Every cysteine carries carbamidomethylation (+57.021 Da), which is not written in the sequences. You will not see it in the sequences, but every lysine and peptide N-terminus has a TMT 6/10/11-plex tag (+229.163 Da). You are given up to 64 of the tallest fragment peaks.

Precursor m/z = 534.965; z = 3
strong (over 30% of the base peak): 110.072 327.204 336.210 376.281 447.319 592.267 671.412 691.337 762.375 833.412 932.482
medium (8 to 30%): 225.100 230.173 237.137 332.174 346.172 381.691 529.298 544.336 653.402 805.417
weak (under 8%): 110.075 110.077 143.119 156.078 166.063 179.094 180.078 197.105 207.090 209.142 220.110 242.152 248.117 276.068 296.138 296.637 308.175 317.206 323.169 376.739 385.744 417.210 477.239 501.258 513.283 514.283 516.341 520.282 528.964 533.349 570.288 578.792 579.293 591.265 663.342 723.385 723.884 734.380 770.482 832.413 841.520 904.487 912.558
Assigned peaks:
110.07,immonium H
197.11,int HS-CO
207.09,int HS-H2O
209.14,int VH-CO
225.10,int HS
230.17,whole tag
237.14,int VH
242.15,int VAA
276.07,int CD
296.14,int HSA
308.18,int AVH
317.21,b1
327.20,y4-H2O++
336.21,y4++
376.28,y1
376.74,y5-H2O++
385.74,y5++
447.32,y2
477.24,b2
516.34,y3-H2O
528.96,p-H2O+++
578.79,b9++
579.29,b9++ isotope
592.27,b3
653.40,y4-H2O
663.34,a4
671.41,y4
691.34,b4
734.38,a5
762.38,b5
770.48,y5
805.42,a6
833.41,b6
841.52,y6
904.49,a7
912.56,y7
932.48,b7
Call: SCDVAAVHSAK
How sure: secure
Other candidates: nothing close
Elemental formula: C62[13C]8H117N17[15N]2O21S; Cleavages seen: 9 of 10; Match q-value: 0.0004; Protein's organism: Desulfitobacterium hafniense; Precursor neutral mass: 1601.873 Da; Residues whose order the peaks leave open: H8-S9

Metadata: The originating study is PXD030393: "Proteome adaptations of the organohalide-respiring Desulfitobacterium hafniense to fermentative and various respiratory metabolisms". Derived from Desulfitobacterium hafniense DCB-2. The sample: strain: DCB-2; material: cells; extract: OFF-Gel peptide fraction; fraction: 09. Digested with trypsin. For these measurements the instrument was Orbitrap Fusion Lumos and fragmentation was done by HCD.